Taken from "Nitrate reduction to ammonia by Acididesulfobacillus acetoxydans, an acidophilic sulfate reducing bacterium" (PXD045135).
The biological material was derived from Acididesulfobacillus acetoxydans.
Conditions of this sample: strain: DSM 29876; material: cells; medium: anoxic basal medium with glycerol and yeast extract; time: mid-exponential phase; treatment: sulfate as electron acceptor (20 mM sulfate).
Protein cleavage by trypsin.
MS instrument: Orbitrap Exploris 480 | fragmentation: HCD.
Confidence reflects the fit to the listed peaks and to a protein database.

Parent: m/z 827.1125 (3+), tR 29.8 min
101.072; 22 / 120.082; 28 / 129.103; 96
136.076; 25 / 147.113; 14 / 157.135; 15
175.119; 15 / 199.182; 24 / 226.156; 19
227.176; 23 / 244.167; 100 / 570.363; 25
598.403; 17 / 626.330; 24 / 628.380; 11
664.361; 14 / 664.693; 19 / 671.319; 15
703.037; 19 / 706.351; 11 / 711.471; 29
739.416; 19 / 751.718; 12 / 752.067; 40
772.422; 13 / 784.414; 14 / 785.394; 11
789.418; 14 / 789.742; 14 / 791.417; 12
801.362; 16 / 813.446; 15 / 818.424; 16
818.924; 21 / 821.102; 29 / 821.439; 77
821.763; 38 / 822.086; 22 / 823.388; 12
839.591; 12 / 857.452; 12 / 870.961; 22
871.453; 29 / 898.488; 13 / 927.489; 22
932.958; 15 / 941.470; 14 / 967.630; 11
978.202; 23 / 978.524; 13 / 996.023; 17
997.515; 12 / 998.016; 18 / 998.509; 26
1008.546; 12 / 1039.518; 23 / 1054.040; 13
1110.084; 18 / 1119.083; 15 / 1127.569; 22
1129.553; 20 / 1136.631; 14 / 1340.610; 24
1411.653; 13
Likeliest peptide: LLFDHIDGGAGEDATQKILLQPK
Confidence: near certain
Mods: none
Elemental formula: C111H179N29O35
Precursor mass error: +1.5 ppm
Matched intensity: 57%
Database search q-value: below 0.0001
Precursor neutral mass: 2478.316 Da
Order not fixed by the main ion series: F3-D4, G8-A10, G11-D13, Q16-K17, L20-Q21
Fragment annotation: 101.07: Q immonium | 120.08: F immonium | 129.10: y1-H2O | 147.11: y1 | 199.18: a2 | 226.16: y2-H2O | 227.18: b2 | 244.17: y2 | 570.36: y10^2 | 626.33: b5 | 711.47: y6 | 739.42: b6 | 751.72: y21^3 | 789.42: y22^3 | 813.45: y16^2 | 821.10: precursor-H2O^3 | 821.44: precursor-NH3^3 | 870.96: y17^2 | 927.49: y18^2 | 932.96: b18-NH3^2 | 941.47: b18^2 | 967.63: y8 | 996.02: y19^2 | 998.02: b19^2 | 998.51: b19^2 13C | 1039.52: b10 | 1110.08: b21-NH3^2 | 1340.61: b13 | 1411.65: b14